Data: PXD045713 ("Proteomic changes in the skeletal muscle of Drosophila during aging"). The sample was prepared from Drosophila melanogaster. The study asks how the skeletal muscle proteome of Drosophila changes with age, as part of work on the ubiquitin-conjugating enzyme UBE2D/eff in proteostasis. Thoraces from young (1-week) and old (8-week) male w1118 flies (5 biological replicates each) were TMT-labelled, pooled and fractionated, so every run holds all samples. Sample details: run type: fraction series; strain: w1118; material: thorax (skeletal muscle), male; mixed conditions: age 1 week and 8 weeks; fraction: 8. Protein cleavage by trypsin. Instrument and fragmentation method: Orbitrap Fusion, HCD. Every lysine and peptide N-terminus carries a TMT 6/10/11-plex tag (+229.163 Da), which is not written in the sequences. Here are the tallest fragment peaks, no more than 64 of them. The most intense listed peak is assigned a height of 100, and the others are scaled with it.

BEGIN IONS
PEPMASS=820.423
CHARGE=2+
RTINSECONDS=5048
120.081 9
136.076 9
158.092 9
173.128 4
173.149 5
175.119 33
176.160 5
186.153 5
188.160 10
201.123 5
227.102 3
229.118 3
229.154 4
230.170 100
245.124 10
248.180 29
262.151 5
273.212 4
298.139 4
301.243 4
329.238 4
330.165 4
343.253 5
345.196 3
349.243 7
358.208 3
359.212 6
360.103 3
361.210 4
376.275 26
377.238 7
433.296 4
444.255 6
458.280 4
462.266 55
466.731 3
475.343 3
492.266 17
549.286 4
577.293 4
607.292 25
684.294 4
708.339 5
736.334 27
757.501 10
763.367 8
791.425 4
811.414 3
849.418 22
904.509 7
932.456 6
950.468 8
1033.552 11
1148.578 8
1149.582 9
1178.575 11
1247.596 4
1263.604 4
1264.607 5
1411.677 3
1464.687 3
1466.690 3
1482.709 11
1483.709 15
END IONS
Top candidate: FDDEITLDSLSR
P(correct): 99%
PTMs: only the fixed ones
Calculated monoisotopic mass: 1638.8304 Da
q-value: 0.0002
From protein: Mitochondrial proton/calcium exchanger protein (Letm1, P91927)
Protein positions: 340-351
Taxon: Drosophila melanogaster
Neutral mass: 1638.831 Da
Matched peaks:
- 120.08: immonium F
- 158.09: y1-17
- 173.13: SL-28 internal
- 175.12: y1
- 201.12: SL internal
- 229.12: LD internal
- 230.17: whole tag
- 245.12: y2-17
- 262.15: y2
- 330.17: TLD internal
- 349.24: a1
- 358.21: y3-17
- 360.10: DDE internal
- 377.24: b1
- 444.26: y4-18
- 462.27: y4
- 492.27: b2
- 577.29: y5
- 607.29: b3
- 708.34: a4
- 736.33: b4
- 791.43: y7
- 811.41: prec-18(2+)
- 849.42: b5
- 904.51: y8
- 932.46: b6-18
- 950.47: b6
- 1033.55: y9
- 1148.58: y10
- 1149.58: y10 13C
- 1178.58: b8
- 1247.60: b9-18
- 1263.60: y11
- 1264.61: y11 13C